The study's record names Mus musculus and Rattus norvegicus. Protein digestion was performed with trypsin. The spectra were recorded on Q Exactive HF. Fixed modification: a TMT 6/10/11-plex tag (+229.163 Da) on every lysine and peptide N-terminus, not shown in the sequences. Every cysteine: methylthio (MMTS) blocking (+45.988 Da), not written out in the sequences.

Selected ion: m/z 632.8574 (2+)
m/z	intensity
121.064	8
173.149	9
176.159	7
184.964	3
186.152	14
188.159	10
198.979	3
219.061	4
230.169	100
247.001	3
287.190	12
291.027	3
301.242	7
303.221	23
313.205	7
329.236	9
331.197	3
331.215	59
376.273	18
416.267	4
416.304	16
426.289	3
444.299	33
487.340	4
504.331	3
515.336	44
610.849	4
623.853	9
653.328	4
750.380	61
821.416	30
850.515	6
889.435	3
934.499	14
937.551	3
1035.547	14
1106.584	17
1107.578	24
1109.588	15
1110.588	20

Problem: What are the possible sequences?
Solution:
1. TIAPCQK	very strong

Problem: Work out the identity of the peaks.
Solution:
376.273 y1
504.331 y2
653.328 y3
750.380 y4
821.416 y5
934.499 y6
331.215 b1
444.299 b2
515.336 b3
889.435 b6
426.289 b2-18
303.221 a1
416.304 a2
487.340 a3
623.853 precursor-18^2
230.169 intact tag

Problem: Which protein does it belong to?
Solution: Stress-70 protein, mitochondrial (Hspa9, P38647, Mus musculus), residues 362 to 368 (other genes whose proteins hold it: 2).

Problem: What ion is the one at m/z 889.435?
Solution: The annotation at m/z 889.435 is b6, which stands for the first 6 residues (TIAPCQ), charge 1+.

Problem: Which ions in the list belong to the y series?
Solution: y1, y2, y3, y4, y5 and y6.